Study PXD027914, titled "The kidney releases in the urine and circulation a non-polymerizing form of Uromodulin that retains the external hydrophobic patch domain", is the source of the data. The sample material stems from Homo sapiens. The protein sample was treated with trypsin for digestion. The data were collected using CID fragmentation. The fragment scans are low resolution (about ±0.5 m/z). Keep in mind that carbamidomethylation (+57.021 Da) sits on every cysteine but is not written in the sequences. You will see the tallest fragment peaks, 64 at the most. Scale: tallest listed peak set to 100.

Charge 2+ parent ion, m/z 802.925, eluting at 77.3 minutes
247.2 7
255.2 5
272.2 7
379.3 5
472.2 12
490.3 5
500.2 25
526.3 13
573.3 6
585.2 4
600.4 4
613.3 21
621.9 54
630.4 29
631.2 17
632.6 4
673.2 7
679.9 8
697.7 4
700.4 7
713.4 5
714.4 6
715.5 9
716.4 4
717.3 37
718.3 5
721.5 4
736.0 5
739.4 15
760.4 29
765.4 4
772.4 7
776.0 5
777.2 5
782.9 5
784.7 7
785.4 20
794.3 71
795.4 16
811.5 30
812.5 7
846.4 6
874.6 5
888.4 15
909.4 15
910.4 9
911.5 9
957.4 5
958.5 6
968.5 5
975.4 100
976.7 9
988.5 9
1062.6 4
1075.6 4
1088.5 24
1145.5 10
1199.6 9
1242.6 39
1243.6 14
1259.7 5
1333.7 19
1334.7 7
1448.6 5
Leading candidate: VFVPPRDGFFGNPR 85%
Calculated mass: 1603.8259 Da; Bonds covered: 5 of 13; Precursor neutral mass: 1603.835 Da; Order not fixed by the main ion series: V1-F2, P4-R6, G8-N12, P13-R14
Peak identities:
- 272.2: y2+
- 909.4: y8+
- 1259.7: y11+
- 630.4: y11++
- 679.9: y12++
- 247.2: b2+
- 811.5: b7+
- 1333.7: b12+
- 255.2: y2-NH3+
- 1242.6: y11-NH3+
- 1145.5: b10-NH3+ or y10-NH3+
- 812.5: b7+ 13C
- 910.4: y8+ 13C
- 1243.6: y11-NH3+ 13C
- 1334.7: b12+ 13C